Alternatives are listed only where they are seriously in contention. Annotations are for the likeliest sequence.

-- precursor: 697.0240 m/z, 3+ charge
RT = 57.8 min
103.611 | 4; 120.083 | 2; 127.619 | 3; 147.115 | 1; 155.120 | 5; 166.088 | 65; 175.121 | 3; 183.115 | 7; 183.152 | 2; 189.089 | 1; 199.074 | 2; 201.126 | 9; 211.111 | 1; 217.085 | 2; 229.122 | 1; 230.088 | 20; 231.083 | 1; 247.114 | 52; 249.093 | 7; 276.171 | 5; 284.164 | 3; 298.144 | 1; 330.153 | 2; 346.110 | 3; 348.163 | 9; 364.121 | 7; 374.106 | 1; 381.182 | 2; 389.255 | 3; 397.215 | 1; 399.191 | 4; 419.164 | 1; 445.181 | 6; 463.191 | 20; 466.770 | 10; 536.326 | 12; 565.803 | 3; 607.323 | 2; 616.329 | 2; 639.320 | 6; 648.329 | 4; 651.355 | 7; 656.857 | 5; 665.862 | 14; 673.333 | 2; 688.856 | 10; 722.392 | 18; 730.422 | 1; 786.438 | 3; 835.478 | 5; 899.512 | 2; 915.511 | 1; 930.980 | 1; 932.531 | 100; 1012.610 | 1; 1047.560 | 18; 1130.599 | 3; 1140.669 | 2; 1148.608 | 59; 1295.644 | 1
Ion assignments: [(201.13, "a2+"), (786.44, "y7+"), (120.08, "immonium F"), (1140.67, "y11+"), (229.12, "b2+"), (930.98, "y17++"), (147.12, "y1+"), (211.11, "b2-H2O+"), (298.14, "b3-H2O+"), (1012.61, "y9+")]
Potential peptides: {"EVSEEDM(ox)LGALLFGHNAIK": "45%", "EVSEEDM(ox)LGALIFGHNAIK": "45%"}
These differ only by I and L, which have the same mass.
Probably mixed in: VM(ox)TDPIADFLTR, 2+, precursor 697.86. Ions: y1+ 175.12, b2+ 247.11, y2+ 276.17, b3+ 348.16, y3+ 389.26, b4+ 463.19, y4+ 536.33, y5+ 651.36, b6+ 673.33, y6+ 722.39, y7+ 835.48, y8+ 932.53, y9+ 1047.56, y10+ 1148.61, y11+ 1295.64

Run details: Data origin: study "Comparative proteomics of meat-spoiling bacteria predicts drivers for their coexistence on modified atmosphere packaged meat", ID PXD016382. The digestion used trypsin. The mass spectrometer used was Q Exactive HF-X, with HCD as the fragmentation method.